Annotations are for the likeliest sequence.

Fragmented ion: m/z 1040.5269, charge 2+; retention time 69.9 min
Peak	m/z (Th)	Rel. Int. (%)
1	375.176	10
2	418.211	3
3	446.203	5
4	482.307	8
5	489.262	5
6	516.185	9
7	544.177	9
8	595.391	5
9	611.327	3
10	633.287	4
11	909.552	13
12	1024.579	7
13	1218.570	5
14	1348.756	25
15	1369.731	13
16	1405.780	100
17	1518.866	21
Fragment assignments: 482.307 = y4, 595.391 = y5 +L, 909.552 = y9, 1024.579 = y10 +D, 1348.756 = y13 +PNL, 1405.780 = y14 +G, 1518.866 = y15 +L, 544.177 = b5-H2O
What it could be: {"EPS[Phospho]PALGPNLDGSGLLPRPI": "90%"}
PTMs: phosphorylation on S3; Molecular formula: C89H147N24O31P; Calculated mass: 2079.0402 Da; Mass error: -0.4 ppm; Share of listed intensity explained: 77%; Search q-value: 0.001; Source protein: E3 ubiquitin-protein ligase TRIM56 (TRIM56, Q9BRZ2); Protein positions: 473-492; Protein's organism: Homo sapiens; Measured neutral mass: 2079.039 Da; Peptide ends: one end was not made by the enzyme; Stretches of unproven order: E1-A5, P8-L10, G12-L15, P17-I20

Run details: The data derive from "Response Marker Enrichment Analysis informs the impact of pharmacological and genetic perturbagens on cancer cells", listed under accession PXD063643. Sample: Homo sapiens. Digestion was done with trypsin. MS/MS acquired on Q Exactive.